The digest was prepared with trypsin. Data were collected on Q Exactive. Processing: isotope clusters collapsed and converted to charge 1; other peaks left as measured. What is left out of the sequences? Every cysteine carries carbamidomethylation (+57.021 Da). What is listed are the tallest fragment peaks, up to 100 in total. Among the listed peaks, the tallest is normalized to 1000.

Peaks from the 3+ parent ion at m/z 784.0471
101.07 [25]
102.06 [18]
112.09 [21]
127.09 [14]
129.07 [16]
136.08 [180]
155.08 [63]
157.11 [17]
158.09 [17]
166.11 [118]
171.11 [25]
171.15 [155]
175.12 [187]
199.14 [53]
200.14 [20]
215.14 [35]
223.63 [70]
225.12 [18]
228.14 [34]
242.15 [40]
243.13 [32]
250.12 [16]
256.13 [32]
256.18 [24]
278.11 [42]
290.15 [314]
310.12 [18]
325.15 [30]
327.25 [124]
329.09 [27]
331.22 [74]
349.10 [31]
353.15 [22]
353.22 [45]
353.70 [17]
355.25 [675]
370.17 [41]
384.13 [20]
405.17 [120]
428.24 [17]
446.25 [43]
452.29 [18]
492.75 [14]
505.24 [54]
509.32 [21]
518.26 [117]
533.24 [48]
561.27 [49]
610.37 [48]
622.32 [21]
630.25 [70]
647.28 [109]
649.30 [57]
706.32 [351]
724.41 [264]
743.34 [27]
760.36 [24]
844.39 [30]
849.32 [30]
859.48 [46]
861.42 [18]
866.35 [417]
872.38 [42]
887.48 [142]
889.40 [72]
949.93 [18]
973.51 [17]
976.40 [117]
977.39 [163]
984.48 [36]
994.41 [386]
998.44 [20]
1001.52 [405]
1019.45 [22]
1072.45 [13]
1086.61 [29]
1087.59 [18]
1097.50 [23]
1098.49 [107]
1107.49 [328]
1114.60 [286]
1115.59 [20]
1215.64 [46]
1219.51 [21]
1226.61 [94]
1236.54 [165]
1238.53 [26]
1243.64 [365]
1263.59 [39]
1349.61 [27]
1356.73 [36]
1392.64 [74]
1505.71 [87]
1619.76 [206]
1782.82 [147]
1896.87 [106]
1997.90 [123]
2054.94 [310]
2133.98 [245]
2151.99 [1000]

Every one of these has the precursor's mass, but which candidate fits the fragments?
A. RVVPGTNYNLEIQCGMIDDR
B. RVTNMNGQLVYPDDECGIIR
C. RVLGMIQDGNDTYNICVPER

Select A (RVVPGTNYNLEIQCGMIDDR). b and y ions with a match: 25 for A, 3 for B and 3 for C.

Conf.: near certain, 99%
Assignments:
101.07: Imm-Q
102.06: Imm-E
112.09: Imm-R-17
127.09: internal-PG-28
136.08: Imm-Y
155.08: internal-PG
157.11: y1-18
158.09: y1-17
171.15: internal-VV-28
175.12: y1
199.14: internal-VV
200.14: internal-NL-28
215.14: internal-LE-28
225.12: internal-LE-18
228.14: internal-NL
242.15: internal-IQ
243.13: internal-LE
250.12: internal-NY-28
256.13: internal-PGT
256.18: b2
278.11: internal-NY
290.15: y2
325.15: y5(2+)
327.25: a3
349.10: internal-CGM
353.22: internal-VVPG
353.70: b7-18(2+)
355.25: b3
370.17: internal-PGTN
405.17: y3
492.75: b9-17(2+)
505.24: internal-NYNL
509.32: b5
518.26: y4
533.24: internal-PGTNY
610.37: b6
622.32: b11(2+)
647.28: internal-PGTNYN
649.30: y5
706.32: y6
724.41: b7
849.32: y7-17
859.48: a8
866.35: y7
887.48: b8
949.93: y16(2+)
976.40: y8-18
977.39: y8-17
994.41: y8
998.44: y17(2+)
1001.52: b9
1086.61: a10
1107.49: y9
1114.60: b10
1215.64: a11
1219.51: y10-17
1226.61: b11-17
1236.54: y10
1243.64: b11
1349.61: y11
1356.73: b12